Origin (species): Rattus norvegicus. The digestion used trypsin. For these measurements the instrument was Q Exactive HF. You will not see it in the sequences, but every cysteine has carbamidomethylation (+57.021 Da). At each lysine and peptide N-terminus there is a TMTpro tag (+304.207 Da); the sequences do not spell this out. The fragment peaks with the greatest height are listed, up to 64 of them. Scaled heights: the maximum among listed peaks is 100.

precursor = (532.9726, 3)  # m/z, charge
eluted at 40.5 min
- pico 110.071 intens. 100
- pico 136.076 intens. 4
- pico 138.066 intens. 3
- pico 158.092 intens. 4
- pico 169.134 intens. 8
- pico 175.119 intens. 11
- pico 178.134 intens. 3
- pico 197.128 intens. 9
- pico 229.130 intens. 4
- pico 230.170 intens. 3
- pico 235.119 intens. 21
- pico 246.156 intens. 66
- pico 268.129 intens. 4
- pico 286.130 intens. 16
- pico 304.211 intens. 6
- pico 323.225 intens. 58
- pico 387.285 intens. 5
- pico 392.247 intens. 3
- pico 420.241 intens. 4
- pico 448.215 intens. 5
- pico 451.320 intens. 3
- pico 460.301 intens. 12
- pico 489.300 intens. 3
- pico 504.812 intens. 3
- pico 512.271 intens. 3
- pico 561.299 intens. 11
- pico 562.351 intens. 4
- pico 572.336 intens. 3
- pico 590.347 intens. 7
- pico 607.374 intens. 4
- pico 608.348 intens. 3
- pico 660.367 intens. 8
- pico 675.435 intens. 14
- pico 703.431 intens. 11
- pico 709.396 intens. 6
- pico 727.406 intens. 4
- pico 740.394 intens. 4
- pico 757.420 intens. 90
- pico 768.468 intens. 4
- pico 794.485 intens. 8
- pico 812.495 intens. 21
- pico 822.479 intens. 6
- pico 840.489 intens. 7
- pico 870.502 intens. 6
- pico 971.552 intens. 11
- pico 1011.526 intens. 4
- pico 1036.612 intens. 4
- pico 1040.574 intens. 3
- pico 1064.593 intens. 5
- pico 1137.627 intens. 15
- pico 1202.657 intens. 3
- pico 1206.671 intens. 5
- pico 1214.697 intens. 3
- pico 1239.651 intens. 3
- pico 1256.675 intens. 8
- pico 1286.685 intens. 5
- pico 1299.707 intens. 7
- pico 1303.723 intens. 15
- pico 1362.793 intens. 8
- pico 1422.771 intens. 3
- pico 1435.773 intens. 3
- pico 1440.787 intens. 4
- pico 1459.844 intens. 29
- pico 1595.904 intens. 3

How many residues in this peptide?
12 residues.

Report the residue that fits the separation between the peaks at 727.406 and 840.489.
For a gap of 113.083, the match is leucine or isoleucine (L/I), with residue mass 113.084.

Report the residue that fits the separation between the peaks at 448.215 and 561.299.
Difference 113.084, in line with leucine or isoleucine (L/I) (residue mass 113.084).

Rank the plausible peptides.
HPSTLPVISDAR
How sure: 99%
Not ruled out: none

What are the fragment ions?
175.119 y1 +R, 246.156 y2 +A, 448.215 y4 +SD, 561.299 y5 +I, 660.367 y6 +V, 757.420 y7 +P, 870.502 y8 +L, 971.552 y9 +T, 727.406 b4, 840.489 b5 +L, 1036.612 b7 +PV, 158.092 y1-NH3, 229.130 y2-NH3, 740.394 y7-NH3, 1040.574 y10-H2O, 1137.627 y11-H2O, 608.348 b3-H2O, 709.396 b4-H2O, 822.479 b5-H2O, 812.495 a5, 169.134 int PV-CO, 197.128 int PV, 512.271 int PVISD, 110.071 immonium H